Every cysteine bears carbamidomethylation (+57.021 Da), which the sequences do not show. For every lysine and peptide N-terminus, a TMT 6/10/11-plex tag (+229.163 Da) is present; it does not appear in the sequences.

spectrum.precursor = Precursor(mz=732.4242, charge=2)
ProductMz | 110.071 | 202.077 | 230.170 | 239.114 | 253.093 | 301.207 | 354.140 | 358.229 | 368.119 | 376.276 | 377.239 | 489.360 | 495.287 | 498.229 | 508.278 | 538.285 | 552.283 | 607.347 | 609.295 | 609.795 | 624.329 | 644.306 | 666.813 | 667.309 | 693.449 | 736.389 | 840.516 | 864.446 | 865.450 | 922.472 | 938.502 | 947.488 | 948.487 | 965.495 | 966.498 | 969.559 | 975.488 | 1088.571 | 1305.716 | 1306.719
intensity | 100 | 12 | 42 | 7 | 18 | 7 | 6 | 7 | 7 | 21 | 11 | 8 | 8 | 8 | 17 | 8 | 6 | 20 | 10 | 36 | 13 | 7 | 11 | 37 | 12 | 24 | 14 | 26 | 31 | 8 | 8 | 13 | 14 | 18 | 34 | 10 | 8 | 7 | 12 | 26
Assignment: AGHEFGFIK 99%
Modifications: only the fixed ones
Elemental formula: C64[13C]8H108N14[15N]2O16
Calculated monoisotopic mass: 1462.8338 Da
Error: +0.0 ppm
Intensity explained: 41%
Backbone bonds with an ion: 7 of 8
Measured neutral mass: 1462.834 Da
Peak assignments:
| m/z | ion |
|---|---|
| 376.276 | y_1 |
| 489.360 | y_2 |
| 693.449 | y_4 |
| 840.516 | y_5 |
| 969.559 | y_6 |
| 301.207 | b_1 |
| 358.229 | b_2 |
| 495.287 | b_3 |
| 624.329 | b_4 |
| 975.488 | b_7 |
| 1088.571 | b_8 |
| 947.488 | a_7 |
| 110.071 | Imm-H |
| 230.170 | whole tag |
| 948.487 | a_7 M+1 |

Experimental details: Biological source: Chryseobacterium sp. P567. Sample conditions: strain: WX1; material: cells; time: 24 h; medium: doxycycline degradation medium. Protease used: trypsin. Run on Orbitrap Exploris 480, fragmented with HCD.